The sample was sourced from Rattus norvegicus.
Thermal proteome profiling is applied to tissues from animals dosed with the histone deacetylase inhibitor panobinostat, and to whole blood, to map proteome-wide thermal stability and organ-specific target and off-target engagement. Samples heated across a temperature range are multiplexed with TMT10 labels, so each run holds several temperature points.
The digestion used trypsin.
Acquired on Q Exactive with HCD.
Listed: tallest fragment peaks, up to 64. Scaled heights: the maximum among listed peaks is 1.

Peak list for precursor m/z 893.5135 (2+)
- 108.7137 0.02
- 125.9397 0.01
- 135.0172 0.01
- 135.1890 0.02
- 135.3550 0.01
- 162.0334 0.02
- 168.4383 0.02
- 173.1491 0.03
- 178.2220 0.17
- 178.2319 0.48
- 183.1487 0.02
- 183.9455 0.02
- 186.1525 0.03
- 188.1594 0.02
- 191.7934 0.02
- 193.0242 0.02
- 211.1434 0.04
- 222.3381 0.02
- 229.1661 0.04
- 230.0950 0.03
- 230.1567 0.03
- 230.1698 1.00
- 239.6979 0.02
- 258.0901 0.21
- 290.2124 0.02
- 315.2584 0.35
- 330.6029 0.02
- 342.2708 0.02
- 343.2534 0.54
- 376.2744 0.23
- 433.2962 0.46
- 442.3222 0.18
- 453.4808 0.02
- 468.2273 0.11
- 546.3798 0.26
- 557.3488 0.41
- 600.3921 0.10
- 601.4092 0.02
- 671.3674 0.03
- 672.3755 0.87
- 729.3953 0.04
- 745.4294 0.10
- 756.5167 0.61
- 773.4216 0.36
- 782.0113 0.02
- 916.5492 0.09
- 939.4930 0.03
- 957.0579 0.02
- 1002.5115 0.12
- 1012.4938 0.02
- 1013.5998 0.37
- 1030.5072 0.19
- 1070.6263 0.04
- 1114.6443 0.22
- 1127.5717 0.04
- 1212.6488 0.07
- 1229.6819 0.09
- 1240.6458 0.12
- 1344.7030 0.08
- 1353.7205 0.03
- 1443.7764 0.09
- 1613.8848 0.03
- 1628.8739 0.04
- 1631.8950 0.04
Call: [TMT6plex]-IVDDTPC[Carbamidomethyl]PLLGK[TMT6plex]
Certainty: 99%
Chemical formula: C74[13C]8H138N16[15N]2O23S
Theoretical neutral mass: 1785.0112 Da
Error: +0.7 ppm
Share of listed intensity explained: 82%
Bond coverage: 10 of 11
Source protein: Choline transporter-like protein 2 (Slc44a2, B4F795)
Position in protein: 395-406
Order taken from the database: P8-L9
Fragment assignments:
intact tag 230.1698
b4 672.3755
y5 756.5167
b1 343.2534
y2 433.2962
b3 557.3488
y7 1013.5998
b5 773.4216
a1 315.2584
y3 546.3798
y1 376.2744
y8 1114.6443
int PC[Carbamidomethyl] 258.0901
b7 1030.5072
b2 442.3222
b9 1240.6458
a7 1002.5115
int PC[Carbamidomethyl]PL 468.2273
a5 745.4294
y9 1229.6819
y6 916.5492
y11 1443.7764
y10 1344.7030
y9-NH3 1212.6488
int PL 211.1434
b10 1353.7205
int PC[Carbamidomethyl]-CO 230.0950
b7-H2O 1012.4938
int PL-CO 183.1487